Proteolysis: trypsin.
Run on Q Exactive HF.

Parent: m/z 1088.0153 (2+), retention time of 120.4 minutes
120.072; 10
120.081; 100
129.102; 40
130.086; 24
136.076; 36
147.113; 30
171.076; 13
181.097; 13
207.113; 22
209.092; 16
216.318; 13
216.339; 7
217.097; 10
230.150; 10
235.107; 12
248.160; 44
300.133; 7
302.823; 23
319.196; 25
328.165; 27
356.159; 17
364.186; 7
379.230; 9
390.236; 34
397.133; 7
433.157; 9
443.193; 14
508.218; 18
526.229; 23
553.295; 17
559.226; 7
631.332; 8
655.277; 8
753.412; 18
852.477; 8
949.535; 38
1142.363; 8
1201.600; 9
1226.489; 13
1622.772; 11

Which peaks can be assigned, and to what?
147.11 y1, 248.16 y2, 319.20 y3, 390.24 y4, 553.30 y5, 753.41 y7, 852.48 y8, 949.54 y9, 1201.60 y11, 209.09 b2, 356.16 b3, 443.19 b4, 1226.49 b11, 129.10 y1-H2O, 130.09 y1-NH3, 230.15 y2-H2O, 526.23 b5-H2O, 655.28 b6-H2O, 181.10 a2, 328.17 a3, 207.11 internal FS-CO, 217.10 internal FS-H2O, 235.11 internal FS, 364.19 internal SLY, 433.16 internal STED, 120.08 F immonium, 136.08 Y immonium

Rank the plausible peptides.
[Gln->pyro-Glu]-QPFSTEDSVDHPVSLYAATK
Match confidence: 99%

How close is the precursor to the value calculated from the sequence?
Expected m/z 1088.0157; deviation -0.3 ppm.

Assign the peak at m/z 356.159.
The signal at m/z 356.159 corresponds to b3, namely the first 3 residues (QPF), charge 1+.

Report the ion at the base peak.
Ion: F immonium. m/z: 120.081. Corresponds to the immonium ion of phenylalanine.